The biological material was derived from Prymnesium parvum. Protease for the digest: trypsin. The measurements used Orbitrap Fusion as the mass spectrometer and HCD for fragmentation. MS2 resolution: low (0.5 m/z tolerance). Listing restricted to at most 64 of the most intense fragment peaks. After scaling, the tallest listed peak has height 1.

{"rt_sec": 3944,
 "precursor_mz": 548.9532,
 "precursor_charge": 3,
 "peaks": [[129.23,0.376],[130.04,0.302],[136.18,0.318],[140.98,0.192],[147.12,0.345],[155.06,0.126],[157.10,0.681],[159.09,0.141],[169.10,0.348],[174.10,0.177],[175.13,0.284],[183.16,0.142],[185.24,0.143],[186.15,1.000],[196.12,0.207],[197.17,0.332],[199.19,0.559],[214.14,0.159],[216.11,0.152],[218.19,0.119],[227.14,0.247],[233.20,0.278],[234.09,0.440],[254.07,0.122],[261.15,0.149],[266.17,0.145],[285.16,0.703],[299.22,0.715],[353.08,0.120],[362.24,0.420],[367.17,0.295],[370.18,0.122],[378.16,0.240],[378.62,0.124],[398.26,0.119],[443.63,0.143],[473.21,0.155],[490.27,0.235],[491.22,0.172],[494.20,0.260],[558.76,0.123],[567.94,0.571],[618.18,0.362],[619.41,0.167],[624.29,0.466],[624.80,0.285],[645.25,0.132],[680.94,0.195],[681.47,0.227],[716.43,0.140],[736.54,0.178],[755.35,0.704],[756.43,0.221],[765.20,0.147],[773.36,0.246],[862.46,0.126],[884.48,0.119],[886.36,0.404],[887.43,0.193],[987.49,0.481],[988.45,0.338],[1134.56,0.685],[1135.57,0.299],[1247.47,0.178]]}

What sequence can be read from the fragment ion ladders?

Precursor record: m/z 548.9532 | charge 3+ | neutral mass 1643.838 Da.

Beginning at water plus a proton (19.018), read the y ions from the C-terminus:
y1 147.12: +128.10 = K/Q
y2 234.09: +86.97 = S
y ion 362.24: +128.15 = perhaps K/Q, or A + G (order unknown)
y ion 490.27: +128.03 = K/Q
y ion 618.18: +127.91 = K/Q
y ion 755.35: +137.17 = H
y ion 886.36: +131.01 = M
y ion 987.49: +101.13 = T
y ion 1134.56: +147.07 = F
Step from the last y ion to MH+: 510.29 = an unread stretch

b series, N-terminal residue first, counted from a proton (1.007):
b ion 157.10: +156.09 = perhaps R, or G + V (order unknown)
b ion 285.16: +128.06 = K/Q
b ion 398.26: +113.10 = L/I

Given the precursor mass, the b ion at 398.26 and the y ion at 1134.56 break bonds that are 113.03 apart: L/I

Combined: (156.09 Da)(K/Q)LLFTMH(K/Q)(K/Q)(128.15 Da)S(K/Q). These steps give only the mass of each gap. Read L as L or I.

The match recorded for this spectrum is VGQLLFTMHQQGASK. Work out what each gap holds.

Gap 156.09 -> VG (156.090)
Gap 128.15 -> GA (128.059)
Peptide mass: 1643.845 Da (calculated).

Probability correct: 0.99
Assigned peaks:
- 129.23: a2 or y1-H2O
- 147.12: y1
- 157.10: b2
- 216.11: y2-H2O
- 234.09: y2
- 285.16: b3
- 362.24: y4
- 378.16: y7++
- 398.26: b4
- 443.63: y8++
- 473.21: y5-NH3
- 490.27: y5
- 494.20: y9++
- 558.76: y10-H2O++
- 567.94: y10++
- 618.18: y6
- 624.29: y11++
- 680.94: y12++
- 755.35: y7
- 756.43: y7 M+1
- 773.36: y14++
- 886.36: y8
- 887.43: y8 M+1
- 987.49: y9
- 988.45: y9 M+1
- 1134.56: y10
- 1135.57: y10 M+1